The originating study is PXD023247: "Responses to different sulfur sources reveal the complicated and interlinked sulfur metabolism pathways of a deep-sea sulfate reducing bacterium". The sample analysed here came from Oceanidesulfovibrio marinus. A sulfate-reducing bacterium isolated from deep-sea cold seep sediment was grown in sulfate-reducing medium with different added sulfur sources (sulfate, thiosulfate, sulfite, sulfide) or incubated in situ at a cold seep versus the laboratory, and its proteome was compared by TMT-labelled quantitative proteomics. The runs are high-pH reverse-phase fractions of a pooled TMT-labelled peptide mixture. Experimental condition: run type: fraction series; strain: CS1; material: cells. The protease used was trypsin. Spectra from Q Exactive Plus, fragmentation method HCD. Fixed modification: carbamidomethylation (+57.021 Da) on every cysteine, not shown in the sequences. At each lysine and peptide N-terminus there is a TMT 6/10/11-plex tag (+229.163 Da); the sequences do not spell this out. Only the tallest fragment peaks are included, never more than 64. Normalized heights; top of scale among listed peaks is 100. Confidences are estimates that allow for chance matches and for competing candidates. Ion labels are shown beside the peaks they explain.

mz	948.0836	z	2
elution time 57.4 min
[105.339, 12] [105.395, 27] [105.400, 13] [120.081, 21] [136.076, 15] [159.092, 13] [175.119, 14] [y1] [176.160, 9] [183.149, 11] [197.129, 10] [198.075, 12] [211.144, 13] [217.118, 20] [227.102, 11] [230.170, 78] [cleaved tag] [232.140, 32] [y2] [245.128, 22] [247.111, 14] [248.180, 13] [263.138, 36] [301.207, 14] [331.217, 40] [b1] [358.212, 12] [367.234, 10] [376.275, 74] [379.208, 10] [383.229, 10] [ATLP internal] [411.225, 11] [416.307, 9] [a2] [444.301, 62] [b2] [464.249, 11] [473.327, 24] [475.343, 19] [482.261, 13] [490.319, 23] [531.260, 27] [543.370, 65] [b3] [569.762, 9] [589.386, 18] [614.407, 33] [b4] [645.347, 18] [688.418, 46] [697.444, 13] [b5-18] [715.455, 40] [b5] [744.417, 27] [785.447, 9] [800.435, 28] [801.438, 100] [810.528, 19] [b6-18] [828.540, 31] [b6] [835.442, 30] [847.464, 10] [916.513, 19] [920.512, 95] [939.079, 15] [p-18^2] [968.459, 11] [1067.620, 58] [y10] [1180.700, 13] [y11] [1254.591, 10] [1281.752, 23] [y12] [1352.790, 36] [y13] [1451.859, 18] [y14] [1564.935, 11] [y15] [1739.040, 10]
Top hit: TLVATLPVVLNALEGR 99%
Modifications: only the fixed ones | Elemental formula: C83[13C]4H152N21[15N]O24 | Calculated mass: 1894.1454 Da | Intensity explained: 39% | Organism: Oceanidesulfovibrio marinus